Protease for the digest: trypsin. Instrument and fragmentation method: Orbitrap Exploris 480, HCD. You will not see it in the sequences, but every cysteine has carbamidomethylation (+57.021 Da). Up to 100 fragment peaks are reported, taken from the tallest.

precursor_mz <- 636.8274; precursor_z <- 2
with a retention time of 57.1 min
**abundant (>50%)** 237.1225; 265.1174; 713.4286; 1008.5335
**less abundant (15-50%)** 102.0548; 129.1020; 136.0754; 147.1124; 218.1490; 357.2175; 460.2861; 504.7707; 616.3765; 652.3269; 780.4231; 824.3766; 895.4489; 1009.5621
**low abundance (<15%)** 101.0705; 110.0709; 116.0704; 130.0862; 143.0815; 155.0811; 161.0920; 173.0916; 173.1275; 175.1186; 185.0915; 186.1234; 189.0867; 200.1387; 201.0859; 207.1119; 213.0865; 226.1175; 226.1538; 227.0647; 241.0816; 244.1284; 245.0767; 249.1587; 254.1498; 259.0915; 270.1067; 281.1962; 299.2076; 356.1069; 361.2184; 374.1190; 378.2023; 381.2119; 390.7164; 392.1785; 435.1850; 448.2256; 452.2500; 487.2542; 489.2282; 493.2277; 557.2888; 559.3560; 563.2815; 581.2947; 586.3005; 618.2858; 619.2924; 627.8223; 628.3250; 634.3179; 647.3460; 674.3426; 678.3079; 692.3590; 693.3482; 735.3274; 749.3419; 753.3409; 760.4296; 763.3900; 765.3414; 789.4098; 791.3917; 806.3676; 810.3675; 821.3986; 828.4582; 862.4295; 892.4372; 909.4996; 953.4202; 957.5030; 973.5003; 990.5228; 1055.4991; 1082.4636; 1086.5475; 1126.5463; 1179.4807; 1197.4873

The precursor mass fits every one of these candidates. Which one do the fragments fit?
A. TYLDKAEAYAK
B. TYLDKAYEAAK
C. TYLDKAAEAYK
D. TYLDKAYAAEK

A
Matches (b and y ions) = 21 for A, 17 for B, 18 for C and 15 for D.

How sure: 99%
Annotated peaks:
* 147.1124 = y1
* 218.1490 = y2
* 381.2119 = y3
* 452.2500 = y4
* 581.2947 = y5
* 652.3269 = y6
* 780.4231 = y7
* 390.7164 = y7++
* 895.4489 = y8
* 448.2256 = y8++
* 1008.5335 = y9
* 504.7707 = y9++
* 586.3005 = y10++
* 265.1174 = b2
* 378.2023 = b3
* 493.2277 = b4
* 692.3590 = b6
* 821.3986 = b7
* 892.4372 = b8
* 1055.4991 = b9
* 1126.5463 = b10
* 129.1020 = y1-H2O
* 130.0862 = y1-NH3
* 200.1387 = y2-H2O
* 563.2815 = y5-H2O
* 634.3179 = y6-H2O
* 763.3900 = y7-NH3
* 990.5228 = y9-H2O
* 674.3426 = b6-H2O
* 237.1225 = a2
* 627.8223 = precursor-H2O++
* 173.0916 = AE-CO internal
* 201.0859 = AE internal
* 244.1284 = DK internal
* 392.1785 = YLD internal
* 435.1850 = AEAY internal
* 102.0548 = E immonium
* 136.0754 = Y immonium
* 628.3250 = precursor-H2O++ isotope
Looks chimeric with: STGKDYTAEEDPGVVSVR [z=3] - y1 175.1186, b2 189.0867, y3 361.2184, y4 460.2861, b5 489.2282, y5 559.3560, y6 616.3765, y7 713.4286, b7 753.3409, b8 824.3766, y8 828.4582, b9 953.4202, y9 957.5030, b10 1082.4636, b11 1197.4873